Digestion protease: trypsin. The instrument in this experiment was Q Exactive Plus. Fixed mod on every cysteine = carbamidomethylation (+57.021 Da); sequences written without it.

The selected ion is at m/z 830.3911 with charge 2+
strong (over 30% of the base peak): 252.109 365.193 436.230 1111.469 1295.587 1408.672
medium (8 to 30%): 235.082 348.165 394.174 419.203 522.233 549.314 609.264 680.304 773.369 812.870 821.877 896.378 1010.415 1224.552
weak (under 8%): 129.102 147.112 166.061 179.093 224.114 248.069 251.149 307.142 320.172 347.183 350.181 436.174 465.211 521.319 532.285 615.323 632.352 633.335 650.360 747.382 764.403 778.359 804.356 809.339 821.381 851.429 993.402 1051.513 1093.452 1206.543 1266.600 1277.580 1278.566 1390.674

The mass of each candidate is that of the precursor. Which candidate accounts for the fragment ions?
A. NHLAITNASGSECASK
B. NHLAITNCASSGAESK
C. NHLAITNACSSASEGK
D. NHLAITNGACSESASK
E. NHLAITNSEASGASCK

E

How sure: confident, 99%
What each peak is:
ion	m/z
y1-H2O	129.102
y1	147.112
a2	224.114
b2-NH3	235.082
internal SC	248.069
internal HL	251.149
b2	252.109
y2	307.142
b3-H2O	347.183
b3-NH3	348.165
b3	365.193
y3	394.174
b4-NH3	419.203
b4	436.230
y4	465.211
a5	521.319
y5	522.233
b5-NH3	532.285
b5	549.314
y6	609.264
b6-H2O	632.352
b6-NH3	633.335
b6	650.360
y7	680.304
b7-NH3	747.382
b7	764.403
y15++	773.369
y8	809.339
precursor-H2O++	821.381
precursor-NH3++	821.877
b8	851.429
y9	896.378
y10	1010.415
b10	1051.513
y11-H2O	1093.452
y11	1111.469
y12-H2O	1206.543
y12	1224.552
b13	1266.600
y13-H2O	1277.580
y13-NH3	1278.566
y13	1295.587
y14	1408.672